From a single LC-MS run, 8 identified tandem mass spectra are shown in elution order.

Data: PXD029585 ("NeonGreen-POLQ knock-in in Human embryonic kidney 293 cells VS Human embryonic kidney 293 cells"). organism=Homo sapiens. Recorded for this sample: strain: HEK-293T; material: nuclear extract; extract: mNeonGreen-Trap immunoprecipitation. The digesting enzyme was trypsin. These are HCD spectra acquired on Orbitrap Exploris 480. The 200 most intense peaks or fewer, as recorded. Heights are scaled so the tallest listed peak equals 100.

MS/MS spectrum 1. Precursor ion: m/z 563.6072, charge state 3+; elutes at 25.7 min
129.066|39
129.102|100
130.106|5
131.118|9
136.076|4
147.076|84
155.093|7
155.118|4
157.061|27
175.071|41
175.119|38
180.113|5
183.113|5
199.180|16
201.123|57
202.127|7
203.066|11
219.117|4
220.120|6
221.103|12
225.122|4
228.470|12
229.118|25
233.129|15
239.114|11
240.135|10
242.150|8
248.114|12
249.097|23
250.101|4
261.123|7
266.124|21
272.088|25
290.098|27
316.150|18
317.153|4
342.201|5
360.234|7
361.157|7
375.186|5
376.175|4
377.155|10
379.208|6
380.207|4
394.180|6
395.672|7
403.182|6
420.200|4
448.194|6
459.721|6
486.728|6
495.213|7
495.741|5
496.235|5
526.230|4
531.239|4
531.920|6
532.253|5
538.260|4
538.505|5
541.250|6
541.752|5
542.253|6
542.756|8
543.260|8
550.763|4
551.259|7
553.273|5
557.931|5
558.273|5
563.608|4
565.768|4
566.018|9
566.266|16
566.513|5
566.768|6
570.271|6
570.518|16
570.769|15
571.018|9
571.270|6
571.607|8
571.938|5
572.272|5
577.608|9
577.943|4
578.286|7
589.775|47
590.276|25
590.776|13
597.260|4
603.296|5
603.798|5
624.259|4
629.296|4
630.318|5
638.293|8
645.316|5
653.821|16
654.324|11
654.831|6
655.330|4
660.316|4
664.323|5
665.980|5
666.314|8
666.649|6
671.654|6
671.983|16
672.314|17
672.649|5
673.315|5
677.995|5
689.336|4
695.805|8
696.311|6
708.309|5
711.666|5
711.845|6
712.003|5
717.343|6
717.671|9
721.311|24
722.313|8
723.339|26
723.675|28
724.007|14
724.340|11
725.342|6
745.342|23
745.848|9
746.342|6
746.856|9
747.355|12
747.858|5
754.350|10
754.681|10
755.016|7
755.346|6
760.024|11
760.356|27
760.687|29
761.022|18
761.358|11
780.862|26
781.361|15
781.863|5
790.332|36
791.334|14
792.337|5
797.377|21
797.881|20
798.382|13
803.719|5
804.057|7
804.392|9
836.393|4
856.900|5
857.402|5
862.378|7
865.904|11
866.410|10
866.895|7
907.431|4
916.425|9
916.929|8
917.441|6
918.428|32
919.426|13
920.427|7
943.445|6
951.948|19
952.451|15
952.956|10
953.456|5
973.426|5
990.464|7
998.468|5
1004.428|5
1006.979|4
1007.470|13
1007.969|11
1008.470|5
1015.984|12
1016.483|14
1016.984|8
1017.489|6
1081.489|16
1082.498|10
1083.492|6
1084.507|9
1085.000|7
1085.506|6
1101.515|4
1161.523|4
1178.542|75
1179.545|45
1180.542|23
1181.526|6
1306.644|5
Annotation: 175.119 = y_1 | 380.207 = y_6++ | 638.293 = y_10++ | 695.805 = y_11++ | 745.342 = y_12++ | 780.862 = y_13++ | 550.763 = b_10++ | 183.113 = b_2-NH3 | 557.931 = prec-NH3+++ | 563.608 = prec+++ | 696.311 = y_11++ M+1 | 745.848 = y_12++ M+1 | 781.361 = y_13++ M+1 | 781.863 = y_13++ M+2
ID: KAVDEEEEAVEERR
ID confidence: 0.90
Formula: C68H113N21O29; Protein match: DNA polymerase theta (POLQ, O75417); Organism: Homo sapiens; Observed mass: 1687.800 Da

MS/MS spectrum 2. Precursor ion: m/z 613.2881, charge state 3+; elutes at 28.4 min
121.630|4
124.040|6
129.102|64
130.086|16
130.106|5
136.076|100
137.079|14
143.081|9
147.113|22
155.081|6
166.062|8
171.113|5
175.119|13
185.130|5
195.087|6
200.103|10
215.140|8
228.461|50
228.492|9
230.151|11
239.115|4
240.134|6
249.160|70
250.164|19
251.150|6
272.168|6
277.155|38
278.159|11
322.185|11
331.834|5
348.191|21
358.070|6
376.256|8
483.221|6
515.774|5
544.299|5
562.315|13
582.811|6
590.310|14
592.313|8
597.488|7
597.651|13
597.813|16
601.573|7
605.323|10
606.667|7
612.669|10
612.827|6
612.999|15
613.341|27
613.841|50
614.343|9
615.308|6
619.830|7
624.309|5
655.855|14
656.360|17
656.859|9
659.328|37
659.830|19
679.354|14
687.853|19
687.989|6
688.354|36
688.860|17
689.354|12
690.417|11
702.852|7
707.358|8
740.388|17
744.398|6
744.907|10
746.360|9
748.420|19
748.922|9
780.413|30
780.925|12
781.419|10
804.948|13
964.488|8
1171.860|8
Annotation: 175.119 = y_1 | 272.168 = y_2 | 740.388 = y_6 | 964.488 = y_8 | 659.328 = y_12++ | 702.852 = y_13++ | 746.360 = y_14++ | 143.081 = b_2 | 200.103 = b_3 | 659.830 = y_12++ M+1
ID: AAGM(ox)SSPGAQSHPEELPR
ID confidence: 0.90
Formula: C75H120N24O28S; Protein match: Unconventional myosin-IXb (MYO9B, Q13459); Organism: Homo sapiens; Observed mass: 1836.842 Da
Likely co-fragmented peptide: YLAIHGM(ox)ETLKGETKK, charge 3, m/z 612.33; its peaks: 147.113 = y_1 | 277.155 = b_2 | 348.191 = b_3 | 376.256 = y_3 | 562.315 = y_5 | 690.417 = y_6

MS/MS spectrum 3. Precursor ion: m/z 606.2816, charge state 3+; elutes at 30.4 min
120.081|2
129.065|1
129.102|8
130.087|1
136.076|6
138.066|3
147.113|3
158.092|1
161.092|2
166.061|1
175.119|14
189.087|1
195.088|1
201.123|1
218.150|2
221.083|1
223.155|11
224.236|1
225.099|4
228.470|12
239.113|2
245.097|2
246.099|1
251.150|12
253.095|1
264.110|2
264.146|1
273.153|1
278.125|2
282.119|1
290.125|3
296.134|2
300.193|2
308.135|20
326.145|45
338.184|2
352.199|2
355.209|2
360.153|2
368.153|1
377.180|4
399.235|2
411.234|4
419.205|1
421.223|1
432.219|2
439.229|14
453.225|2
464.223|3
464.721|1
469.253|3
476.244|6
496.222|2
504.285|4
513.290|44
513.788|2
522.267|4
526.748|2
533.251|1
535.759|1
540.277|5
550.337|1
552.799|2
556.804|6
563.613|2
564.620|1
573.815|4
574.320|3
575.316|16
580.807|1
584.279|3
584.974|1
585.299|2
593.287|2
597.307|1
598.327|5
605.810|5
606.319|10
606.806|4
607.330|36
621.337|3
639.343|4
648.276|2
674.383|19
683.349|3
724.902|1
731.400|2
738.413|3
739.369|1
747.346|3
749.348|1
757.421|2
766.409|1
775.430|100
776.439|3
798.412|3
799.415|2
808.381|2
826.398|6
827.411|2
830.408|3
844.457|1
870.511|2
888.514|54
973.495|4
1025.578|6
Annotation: 175.119 = y_1 | 419.205 = y_3 | 533.251 = y_4 | 648.276 = y_5 | 747.346 = y_6 | 496.222 = y_8++ | 399.235 = b_3 | 739.369 = b_7 | 826.398 = b_8 | 158.092 = y_1-NH3 | 355.209 = y_3-CH4SO | 469.253 = y_4-CH4SO | 584.279 = y_5-CH4SO | 683.349 = y_6-CH4SO | 464.223 = y_8-CH4SO++ | 453.225 = b_9-H2O++ | 526.748 = b_10-H2O++ | 798.412 = a_8 | 464.721 = y_8-CH4SO++ M+1 | 799.415 = a_8 M+1
ID: IERPGEGSPM(ox)VDNPM(ox)R
ID confidence: 0.90
Formula: C73H121N23O27S2; Protein match: E3 ubiquitin-protein ligase UHRF1 (UHRF1, Q96T88); Organism: Homo sapiens; Observed mass: 1815.823 Da

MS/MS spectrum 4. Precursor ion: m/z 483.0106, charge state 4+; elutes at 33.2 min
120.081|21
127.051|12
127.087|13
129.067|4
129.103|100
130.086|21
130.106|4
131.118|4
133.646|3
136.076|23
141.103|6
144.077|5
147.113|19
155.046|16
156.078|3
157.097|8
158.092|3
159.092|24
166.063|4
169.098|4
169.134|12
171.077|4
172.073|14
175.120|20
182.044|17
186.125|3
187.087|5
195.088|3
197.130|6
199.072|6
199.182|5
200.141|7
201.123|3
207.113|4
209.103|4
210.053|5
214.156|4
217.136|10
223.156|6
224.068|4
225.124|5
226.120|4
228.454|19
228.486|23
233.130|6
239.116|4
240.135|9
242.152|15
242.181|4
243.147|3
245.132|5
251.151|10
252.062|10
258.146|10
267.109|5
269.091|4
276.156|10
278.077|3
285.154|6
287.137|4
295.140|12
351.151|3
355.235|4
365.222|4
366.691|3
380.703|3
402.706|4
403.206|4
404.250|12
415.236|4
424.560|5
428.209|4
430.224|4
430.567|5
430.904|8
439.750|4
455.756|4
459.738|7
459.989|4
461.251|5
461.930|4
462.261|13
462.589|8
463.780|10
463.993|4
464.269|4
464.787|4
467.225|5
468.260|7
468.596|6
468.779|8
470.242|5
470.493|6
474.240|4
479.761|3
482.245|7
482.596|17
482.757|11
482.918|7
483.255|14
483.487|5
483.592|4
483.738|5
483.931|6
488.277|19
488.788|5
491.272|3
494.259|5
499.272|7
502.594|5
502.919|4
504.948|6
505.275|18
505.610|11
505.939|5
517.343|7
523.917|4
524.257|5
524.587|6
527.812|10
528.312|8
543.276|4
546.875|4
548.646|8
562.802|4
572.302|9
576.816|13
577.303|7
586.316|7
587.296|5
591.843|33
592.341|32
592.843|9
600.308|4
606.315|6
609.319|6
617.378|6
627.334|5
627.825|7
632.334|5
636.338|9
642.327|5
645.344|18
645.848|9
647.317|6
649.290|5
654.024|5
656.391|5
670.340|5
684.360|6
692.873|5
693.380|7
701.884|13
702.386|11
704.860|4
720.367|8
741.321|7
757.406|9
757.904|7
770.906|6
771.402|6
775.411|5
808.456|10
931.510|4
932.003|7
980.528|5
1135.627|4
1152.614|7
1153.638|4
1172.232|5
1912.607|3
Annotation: 147.113 = y_1 | 276.156 = y_2 | 404.250 = y_3 | 517.343 = y_4 | 251.151 = y_6+++ | 808.456 = y_7 | 468.779 = y_8++ | 1152.614 = y_10 | 576.816 = y_10++ | 645.344 = y_11++ | 430.567 = y_11+++ | 701.884 = y_12++ | 468.260 = y_12+++ | 548.646 = y_14+++ | 172.073 = b_2 | 129.103 = y_1-H2O | 130.086 = y_1-NH3 | 258.146 = y_2-H2O | 636.338 = y_11-H2O++ | 692.873 = y_12-H2O++ | 693.380 = y_12-NH3++ | 757.406 = y_13-NH3++ | 155.046 = b_2-NH3 | 269.091 = b_3-NH3 | 144.077 = a_2 | 285.154 = int. GNL | 355.235 = int. LQL | 467.225 = int. LHTD | 120.081 = Imm-F | 130.106 = y_1-H2O M+1 | 468.596 = y_12+++ M+1 | 645.848 = y_11++ M+1 | 702.386 = y_12++ M+1 | 757.904 = y_13-NH3++ M+1
ID: NGNLQLHTDKGSFLKEK
ID confidence: 0.99
Formula: C84H137N25O27; Protein match: ATPase family AAA domain-containing protein 5 (ATAD5, Q96QE3); Organism: Homo sapiens; Observed mass: 1928.013 Da

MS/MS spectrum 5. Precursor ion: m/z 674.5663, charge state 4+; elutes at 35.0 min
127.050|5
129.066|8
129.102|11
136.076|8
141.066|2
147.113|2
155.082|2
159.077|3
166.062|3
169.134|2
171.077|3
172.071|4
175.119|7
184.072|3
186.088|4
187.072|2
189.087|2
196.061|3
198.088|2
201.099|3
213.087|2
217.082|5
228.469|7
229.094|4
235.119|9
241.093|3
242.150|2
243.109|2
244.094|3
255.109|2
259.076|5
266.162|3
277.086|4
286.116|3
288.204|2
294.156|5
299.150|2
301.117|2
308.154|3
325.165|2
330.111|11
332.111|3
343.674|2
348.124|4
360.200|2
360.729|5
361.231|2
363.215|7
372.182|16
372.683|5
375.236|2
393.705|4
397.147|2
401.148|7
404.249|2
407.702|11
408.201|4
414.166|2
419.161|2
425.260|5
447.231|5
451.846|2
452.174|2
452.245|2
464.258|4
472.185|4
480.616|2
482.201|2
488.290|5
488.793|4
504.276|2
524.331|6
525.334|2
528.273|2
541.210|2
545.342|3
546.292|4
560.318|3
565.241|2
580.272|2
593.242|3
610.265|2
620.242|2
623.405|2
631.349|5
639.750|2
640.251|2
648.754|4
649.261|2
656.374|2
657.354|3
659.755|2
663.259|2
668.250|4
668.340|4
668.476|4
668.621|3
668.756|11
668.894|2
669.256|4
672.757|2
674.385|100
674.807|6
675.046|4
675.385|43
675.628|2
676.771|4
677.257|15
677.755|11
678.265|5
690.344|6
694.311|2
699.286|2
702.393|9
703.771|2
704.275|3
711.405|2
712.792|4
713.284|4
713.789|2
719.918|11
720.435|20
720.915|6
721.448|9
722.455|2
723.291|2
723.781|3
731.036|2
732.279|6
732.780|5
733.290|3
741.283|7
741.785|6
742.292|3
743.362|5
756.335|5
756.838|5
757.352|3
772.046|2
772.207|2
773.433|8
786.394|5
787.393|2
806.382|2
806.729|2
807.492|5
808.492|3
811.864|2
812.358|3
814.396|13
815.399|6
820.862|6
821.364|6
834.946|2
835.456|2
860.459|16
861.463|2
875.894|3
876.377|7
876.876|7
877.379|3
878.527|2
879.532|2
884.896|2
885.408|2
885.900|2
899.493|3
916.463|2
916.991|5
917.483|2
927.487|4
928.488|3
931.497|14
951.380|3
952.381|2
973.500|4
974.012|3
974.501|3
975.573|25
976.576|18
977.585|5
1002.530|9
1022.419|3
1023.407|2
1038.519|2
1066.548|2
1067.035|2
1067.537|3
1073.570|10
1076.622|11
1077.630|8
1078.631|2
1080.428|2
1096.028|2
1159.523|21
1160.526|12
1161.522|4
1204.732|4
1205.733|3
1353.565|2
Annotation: 175.119 = y_1 | 375.236 = y_3 | 504.276 = y_4 | 690.344 = y_6 | 1159.523 = y_10 | 580.272 = y_10++ | 756.335 = y_14++ | 820.862 = y_15++ | 884.896 = y_16++ | 308.154 = b_5++ | 343.674 = b_6++ | 743.362 = b_7 | 372.182 = b_7++ | 814.396 = b_8 | 407.702 = b_8++ | 927.487 = b_9 | 528.273 = b_10++ | 811.864 = y_15-H2O++ | 875.894 = y_16-H2O++ | 876.377 = y_16-NH3++ | 299.150 = b_5-H2O++ | 1038.519 = b_10-NH3 | 242.150 = int. GAL | 301.117 = int. QDG | 136.076 = Imm-Y | 372.683 = b_7++ M+1 | 408.201 = b_8++ M+1 | 756.838 = y_14++ M+1 | 815.399 = b_8 M+1 | 821.364 = y_15++ M+1 | 876.876 = y_16-NH3++ M+1 | 877.379 = y_16-NH3++ M+2 | 928.488 = b_9 M+1 | 1160.526 = y_10 M+1 | 1161.522 = y_10 M+2
ID: RAHSYAGALQESAGHPEQDGEELSR
ID confidence: 0.90
Formula: C111H171N37O42; Protein match: Zinc finger protein 236 (ZNF236, Q9UL36); Organism: Homo sapiens; Observed mass: 2694.236 Da

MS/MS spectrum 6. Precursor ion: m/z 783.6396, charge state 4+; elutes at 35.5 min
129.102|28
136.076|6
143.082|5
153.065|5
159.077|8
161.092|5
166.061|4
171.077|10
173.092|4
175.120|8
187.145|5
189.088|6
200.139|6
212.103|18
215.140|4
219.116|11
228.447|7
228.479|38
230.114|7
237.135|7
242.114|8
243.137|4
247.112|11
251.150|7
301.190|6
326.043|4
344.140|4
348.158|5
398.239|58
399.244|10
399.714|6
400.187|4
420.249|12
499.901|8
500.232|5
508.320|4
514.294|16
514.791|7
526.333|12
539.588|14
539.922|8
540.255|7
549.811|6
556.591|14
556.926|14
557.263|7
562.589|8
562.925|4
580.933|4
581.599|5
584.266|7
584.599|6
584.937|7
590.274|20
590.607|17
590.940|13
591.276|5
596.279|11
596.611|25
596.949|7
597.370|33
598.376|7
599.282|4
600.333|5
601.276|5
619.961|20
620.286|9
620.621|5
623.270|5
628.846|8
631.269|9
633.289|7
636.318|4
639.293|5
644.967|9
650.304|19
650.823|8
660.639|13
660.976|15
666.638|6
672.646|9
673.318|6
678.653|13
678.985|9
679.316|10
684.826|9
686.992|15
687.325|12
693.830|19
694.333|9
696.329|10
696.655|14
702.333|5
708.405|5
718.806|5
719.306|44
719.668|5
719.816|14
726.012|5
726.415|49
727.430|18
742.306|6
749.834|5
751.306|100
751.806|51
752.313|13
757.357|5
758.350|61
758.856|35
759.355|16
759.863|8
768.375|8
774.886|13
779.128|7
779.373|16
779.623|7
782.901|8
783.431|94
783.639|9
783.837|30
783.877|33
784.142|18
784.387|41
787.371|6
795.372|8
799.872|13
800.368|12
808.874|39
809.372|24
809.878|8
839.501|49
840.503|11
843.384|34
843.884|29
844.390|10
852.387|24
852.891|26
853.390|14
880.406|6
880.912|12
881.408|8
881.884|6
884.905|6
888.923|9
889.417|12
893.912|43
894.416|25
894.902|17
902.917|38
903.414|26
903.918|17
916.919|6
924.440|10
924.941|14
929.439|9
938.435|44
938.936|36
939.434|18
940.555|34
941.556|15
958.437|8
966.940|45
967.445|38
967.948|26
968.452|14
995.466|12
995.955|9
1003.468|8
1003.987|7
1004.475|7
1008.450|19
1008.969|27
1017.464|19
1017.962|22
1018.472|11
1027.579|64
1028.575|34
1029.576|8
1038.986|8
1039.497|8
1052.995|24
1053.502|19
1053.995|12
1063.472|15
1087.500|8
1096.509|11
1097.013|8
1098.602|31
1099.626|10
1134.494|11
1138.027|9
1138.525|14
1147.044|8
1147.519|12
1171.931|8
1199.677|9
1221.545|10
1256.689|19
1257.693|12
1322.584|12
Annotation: 301.190 = y_3 | 398.239 = y_4 | 526.333 = y_5 | 597.370 = y_6 | 726.415 = y_7 | 839.501 = y_8 | 420.249 = y_8++ | 940.555 = y_9 | 1027.579 = y_10 | 514.294 = y_10++ | 1098.602 = y_11 | 549.811 = y_11++ | 1199.677 = y_12 | 600.333 = y_12++ | 1256.689 = y_13 | 628.846 = y_13++ | 400.187 = b_3 | 650.304 = b_11++ | 693.830 = b_12++ | 758.350 = b_13++ | 808.874 = b_14++ | 539.588 = b_14+++ | 852.387 = b_15++ | 902.917 = b_16++ | 938.435 = b_17++ | 966.940 = b_18++ | 644.967 = b_18+++ | 1017.464 = b_19++ | 678.653 = b_19+++ | 1052.995 = b_20++ | 702.333 = b_20+++ | 1096.509 = b_21++ | 1147.044 = b_22++ | 129.102 = y_1-H2O | 708.405 = y_7-H2O | 684.826 = b_12-H2O++ | 749.834 = b_13-NH3++ | 799.872 = b_14-H2O++ | 843.384 = b_15-H2O++ | 893.912 = b_16-H2O++ | 929.439 = b_17-H2O++ | 958.437 = b_18-NH3++ | 1008.450 = b_19-H2O++ | 1008.969 = b_19-NH3++ | 1087.500 = b_21-H2O++ | 1138.027 = b_22-H2O++ | 1138.525 = b_22-NH3++ | 779.128 = prec-H2O++++ | 779.373 = prec-NH3++++ | 783.639 = prec++++ | 159.077 = int. GT | 161.092 = int. TS-CO | 171.077 = int. TS-H2O | 173.092 = int. TA | 187.145 = int. TL-CO | 189.088 = int. TS | 200.139 = int. AK | 212.103 = int. TAG-H2O | 215.140 = int. TL | 230.114 = int. TAG | 399.244 = y_4 M+1 | 514.791 = y_10++ M+1 | 539.922 = b_14+++ M+1 | 540.255 = b_14+++ M+2 | 598.376 = y_6 M+1 | 678.985 = b_19+++ M+1 | 679.316 = b_19+++ M+2 | 694.333 = b_12++ M+1 | 758.856 = b_13++ M+1 | 759.355 = b_13++ M+2 | 779.623 = prec-NH3++++ M+1 | 800.368 = b_14-H2O++ M+1 | 809.372 = b_14++ M+1 | 809.878 = b_14++ M+2 | 840.503 = y_8 M+1 | 843.884 = b_15-H2O++ M+1 | 844.390 = b_15-H2O++ M+2 | 852.891 = b_15++ M+1 | 853.390 = b_15++ M+2 | 894.416 = b_16-H2O++ M+1 | 903.414 = b_16++ M+1 | 903.918 = b_16++ M+2 | 938.936 = b_17++ M+1 | 939.434 = b_17++ M+2 | 941.556 = y_9 M+1 | 967.445 = b_18++ M+1 | 967.948 = b_18++ M+2 | 968.452 = b_18++ M+3 | 1017.962 = b_19++ M+1 | 1018.472 = b_19++ M+2 | 1028.575 = y_10 M+1 | 1029.576 = y_10 M+2 | 1053.502 = b_20++ M+1 | 1053.995 = b_20++ M+2 | 1097.013 = b_21++ M+1 | 1257.693 = y_13 M+1
ID: QDRNQRPSSMVSETSTAGTASTLEAKPGPK
ID confidence: 0.99
Formula: C127H215N41O49S; Protein match: Pleckstrin homology domain-containing family A member 7 (PLEKHA7, Q6IQ23); Organism: Homo sapiens; Observed mass: 3130.529 Da

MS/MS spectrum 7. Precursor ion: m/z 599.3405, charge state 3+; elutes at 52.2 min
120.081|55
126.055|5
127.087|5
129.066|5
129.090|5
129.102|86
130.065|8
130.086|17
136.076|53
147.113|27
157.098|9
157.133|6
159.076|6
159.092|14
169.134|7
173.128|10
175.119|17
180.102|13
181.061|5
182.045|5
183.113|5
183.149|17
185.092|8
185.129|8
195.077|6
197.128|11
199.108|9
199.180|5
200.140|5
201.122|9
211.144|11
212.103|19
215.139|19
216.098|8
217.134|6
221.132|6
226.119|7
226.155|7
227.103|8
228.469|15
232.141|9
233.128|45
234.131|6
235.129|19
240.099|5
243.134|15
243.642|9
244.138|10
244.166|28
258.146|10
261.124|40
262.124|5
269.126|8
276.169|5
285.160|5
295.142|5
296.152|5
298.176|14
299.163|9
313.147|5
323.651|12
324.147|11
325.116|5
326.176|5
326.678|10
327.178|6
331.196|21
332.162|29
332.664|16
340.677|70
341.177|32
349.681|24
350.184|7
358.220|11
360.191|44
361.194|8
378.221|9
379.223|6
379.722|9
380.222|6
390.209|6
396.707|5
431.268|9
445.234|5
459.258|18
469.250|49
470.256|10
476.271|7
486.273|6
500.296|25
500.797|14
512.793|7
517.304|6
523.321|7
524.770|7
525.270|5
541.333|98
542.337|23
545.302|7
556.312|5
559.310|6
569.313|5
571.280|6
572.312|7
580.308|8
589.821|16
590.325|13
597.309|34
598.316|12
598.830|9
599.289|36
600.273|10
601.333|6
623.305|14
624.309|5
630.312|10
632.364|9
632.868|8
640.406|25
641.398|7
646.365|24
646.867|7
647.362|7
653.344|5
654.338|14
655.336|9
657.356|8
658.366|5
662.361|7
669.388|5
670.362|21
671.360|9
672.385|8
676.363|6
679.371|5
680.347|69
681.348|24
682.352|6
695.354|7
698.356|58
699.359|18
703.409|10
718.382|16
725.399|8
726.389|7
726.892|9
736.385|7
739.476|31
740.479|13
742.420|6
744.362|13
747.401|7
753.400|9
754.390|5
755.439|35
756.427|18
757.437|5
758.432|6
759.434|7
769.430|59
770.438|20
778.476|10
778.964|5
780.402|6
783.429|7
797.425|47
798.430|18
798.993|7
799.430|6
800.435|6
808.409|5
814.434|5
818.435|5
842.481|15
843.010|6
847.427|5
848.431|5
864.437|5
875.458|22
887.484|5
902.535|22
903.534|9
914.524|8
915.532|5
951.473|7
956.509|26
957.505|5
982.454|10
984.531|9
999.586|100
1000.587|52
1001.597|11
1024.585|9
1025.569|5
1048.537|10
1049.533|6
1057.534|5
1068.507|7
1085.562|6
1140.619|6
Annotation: 147.113 = y_1 | 244.166 = y_2 | 331.196 = y_3 | 541.333 = y_5 | 640.406 = y_6 | 739.476 = y_7 | 902.535 = y_8 | 999.586 = y_9 | 500.296 = y_9++ | 469.250 = b_4 | 235.129 = b_4++ | 597.309 = b_5 | 698.356 = b_6 | 349.681 = b_6++ | 797.425 = b_7 | 1057.534 = b_9 | 129.102 = y_1-H2O | 130.086 = y_1-NH3 | 226.155 = y_2-H2O | 157.098 = y_3-H2O++ | 523.321 = y_5-H2O | 680.347 = b_6-H2O | 340.677 = b_6-H2O++ | 780.402 = b_7-NH3 | 390.209 = b_7-H2O++ | 569.313 = a_5 | 670.362 = a_6 | 769.430 = a_7 | 169.134 = int. VP-CO | 173.128 = int. TV-CO | 183.113 = int. TV-H2O | 183.149 = int. PL-CO | 185.092 = int. SP | 197.128 = int. VP | 201.122 = int. TV | 211.144 = int. PL | 226.119 = int. PQ | 233.128 = int. PY-CO | 261.124 = int. PY | 298.176 = int. TVP | 360.191 = int. VPY | 459.258 = int. VPYV | 556.312 = int. PYVVP | 136.076 = Imm-Y | 234.131 = int. PY-CO M+1 | 341.177 = b_6-H2O++ M+1 | 350.184 = b_6++ M+1 | 361.194 = int. VPY M+1 | 470.256 = b_4 M+1 | 500.797 = y_9++ M+1 | 542.337 = y_5 M+1 | 598.316 = b_5 M+1 | 671.360 = a_6 M+1 | 681.348 = b_6-H2O M+1 | 682.352 = b_6-H2O M+2 | 699.359 = b_6 M+1 | 740.479 = y_7 M+1 | 770.438 = a_7 M+1 | 798.430 = b_7 M+1 | 799.430 = b_7 M+2 | 800.435 = b_7 M+3 | 903.534 = y_8 M+1 | 1000.587 = y_9 M+1 | 1001.597 = y_9 M+2
ID: RSPQQTVPYVVPLSPK
ID confidence: 0.99
Formula: C82H134N22O23; Protein match: Sex comb on midleg-like protein 2 (SCML2, Q9UQR0); Organism: Homo sapiens; Observed mass: 1795.000 Da
Likely co-fragmented peptide: FKEQLTPSQIM(ox)SLEK, charge 3, m/z 598.98; its peaks: 276.169 = b_2 | 476.271 = y_4 | 623.305 = y_5 | 736.385 = y_6 | 747.401 = b_6 | 1048.537 = y_9

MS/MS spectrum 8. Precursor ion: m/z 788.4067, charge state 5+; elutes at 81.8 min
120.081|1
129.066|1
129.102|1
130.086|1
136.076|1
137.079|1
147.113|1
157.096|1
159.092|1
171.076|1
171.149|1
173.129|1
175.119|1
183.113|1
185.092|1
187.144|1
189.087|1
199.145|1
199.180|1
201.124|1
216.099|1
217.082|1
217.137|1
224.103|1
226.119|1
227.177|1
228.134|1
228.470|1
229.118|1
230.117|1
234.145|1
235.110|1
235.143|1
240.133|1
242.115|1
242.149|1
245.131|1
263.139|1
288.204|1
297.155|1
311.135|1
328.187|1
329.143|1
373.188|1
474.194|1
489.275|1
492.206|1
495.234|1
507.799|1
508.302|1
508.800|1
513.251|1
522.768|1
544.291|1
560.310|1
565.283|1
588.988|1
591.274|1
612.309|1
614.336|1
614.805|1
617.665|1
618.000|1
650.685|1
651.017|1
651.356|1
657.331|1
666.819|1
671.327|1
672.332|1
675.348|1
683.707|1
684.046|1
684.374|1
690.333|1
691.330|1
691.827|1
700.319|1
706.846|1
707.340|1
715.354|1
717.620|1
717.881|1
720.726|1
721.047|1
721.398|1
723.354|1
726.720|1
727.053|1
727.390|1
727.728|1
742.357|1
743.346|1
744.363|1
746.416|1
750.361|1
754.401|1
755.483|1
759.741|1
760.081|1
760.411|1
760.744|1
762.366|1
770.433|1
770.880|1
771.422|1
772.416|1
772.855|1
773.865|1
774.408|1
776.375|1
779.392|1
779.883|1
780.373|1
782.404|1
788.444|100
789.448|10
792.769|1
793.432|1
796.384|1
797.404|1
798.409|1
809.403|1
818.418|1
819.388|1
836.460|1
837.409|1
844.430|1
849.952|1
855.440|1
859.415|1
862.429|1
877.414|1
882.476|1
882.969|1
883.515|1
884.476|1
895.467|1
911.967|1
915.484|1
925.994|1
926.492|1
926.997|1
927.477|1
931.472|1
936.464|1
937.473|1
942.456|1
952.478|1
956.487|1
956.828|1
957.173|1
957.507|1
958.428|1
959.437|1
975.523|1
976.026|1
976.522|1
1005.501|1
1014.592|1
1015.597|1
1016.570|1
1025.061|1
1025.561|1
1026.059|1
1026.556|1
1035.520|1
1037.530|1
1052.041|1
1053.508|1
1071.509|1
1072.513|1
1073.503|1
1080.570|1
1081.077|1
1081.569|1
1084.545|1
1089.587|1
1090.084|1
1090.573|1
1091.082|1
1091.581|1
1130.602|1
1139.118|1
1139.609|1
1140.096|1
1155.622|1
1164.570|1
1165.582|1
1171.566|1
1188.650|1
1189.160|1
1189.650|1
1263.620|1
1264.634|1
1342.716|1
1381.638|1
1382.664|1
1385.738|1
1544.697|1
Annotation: 147.113 = y_1 | 234.145 = y_2 | 1014.592 = y_9 | 507.799 = y_9++ | 882.476 = y_15++ | 925.994 = y_16++ | 617.665 = y_16+++ | 975.523 = y_17++ | 650.685 = y_17+++ | 1025.061 = y_18++ | 683.707 = y_18+++ | 1089.587 = y_19++ | 726.720 = y_19+++ | 1139.118 = y_20++ | 759.741 = y_20+++ | 1188.650 = y_21++ | 792.769 = y_21+++ | 1385.738 = y_25++ | 217.082 = b_2 | 958.428 = b_9 | 1071.509 = b_10 | 700.319 = b_14++ | 1264.634 = b_35+++ | 129.102 = y_1-H2O | 130.086 = y_1-NH3 | 159.092 = y_3-H2O++ | 1080.570 = y_19-H2O++ | 1130.602 = y_20-NH3++ | 1053.508 = b_10-H2O | 1381.638 = b_14-H2O | 1544.697 = b_15-H2O | 772.855 = b_15-H2O++ | 1035.520 = b_20-H2O++ | 189.087 = a_2 | 157.096 = int. PS-CO | 171.149 = int. VV-CO | 185.092 = int. PS | 199.145 = int. VV | 201.124 = int. DI-CO | 224.103 = int. PSG-H2O | 229.118 = int. DI | 235.110 = int. SF | 235.143 = int. YV-CO | 242.115 = int. PSG | 263.139 = int. YV | 328.187 = int. VVE | 329.143 = int. PSGS | 492.206 = int. PSGSY | 591.274 = int. PSGSYV | 750.361 = int. PAYRFD | 120.081 = Imm-F | 136.076 = Imm-Y | 137.079 = Imm-Y M+1 | 508.302 = y_9++ M+1 | 508.800 = y_9++ M+2 | 618.000 = y_16+++ M+1 | 651.017 = y_17+++ M+1 | 651.356 = y_17+++ M+2 | 684.046 = y_18+++ M+1 | 684.374 = y_18+++ M+2 | 727.053 = y_19+++ M+1 | 727.390 = y_19+++ M+2 | 727.728 = y_19+++ M+3 | 760.081 = y_20+++ M+1 | 760.411 = y_20+++ M+2 | 760.744 = y_20+++ M+3 | 926.492 = y_16++ M+1 | 926.997 = y_16++ M+2 | 959.437 = b_9 M+1 | 976.026 = y_17++ M+1 | 976.522 = y_17++ M+2 | 1015.597 = y_9 M+1 | 1025.561 = y_18++ M+1 | 1026.059 = y_18++ M+2 | 1026.556 = y_18++ M+3 | 1072.513 = b_10 M+1 | 1081.077 = y_19-H2O++ M+1 | 1090.084 = y_19++ M+1 | 1189.160 = y_21++ M+1
ID: TDGSFVVHDIPSGSYVVEVVSPAYRFDPVRVDITSK
ID confidence: 0.90
Formula: C178H273N45O56; Protein match: Endoplasmic reticulum membrane protein complex subunit 7 (EMC7, Q9NPA0); Organism: Homo sapiens; Observed mass: 3936.997 Da